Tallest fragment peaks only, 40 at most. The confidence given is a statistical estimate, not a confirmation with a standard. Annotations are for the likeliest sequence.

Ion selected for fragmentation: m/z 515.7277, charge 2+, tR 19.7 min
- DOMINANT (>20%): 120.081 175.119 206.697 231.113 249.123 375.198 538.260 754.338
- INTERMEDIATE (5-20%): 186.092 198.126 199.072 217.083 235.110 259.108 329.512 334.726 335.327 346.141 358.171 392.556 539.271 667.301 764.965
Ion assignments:
120.08 → imm(F)
175.12 → y1+
199.07 → internal SE-H2O
217.08 → internal SE
249.12 → a2+
259.11 → b2-H2O+
346.14 → b3-H2O+
358.17 → y3-NH3+
375.20 → y3+
538.26 → y4+
667.30 → y5+
754.34 → y6+
Putative peptide: EFSEYAER
How sure: 99%
Modified residues: none
Molecular formula: C45H63N11O17
Mass error: +0.5 ppm
Intensity explained: 58%
Bond coverage: 5 of 7
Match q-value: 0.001
Order taken from the database: E1-F2, A6-E7

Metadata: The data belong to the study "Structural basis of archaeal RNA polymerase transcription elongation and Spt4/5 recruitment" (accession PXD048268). In terms of species, the sample is from Pyrococcus furiosus. For digestion, trypsin was used. The spectra were recorded on Q Exactive HF.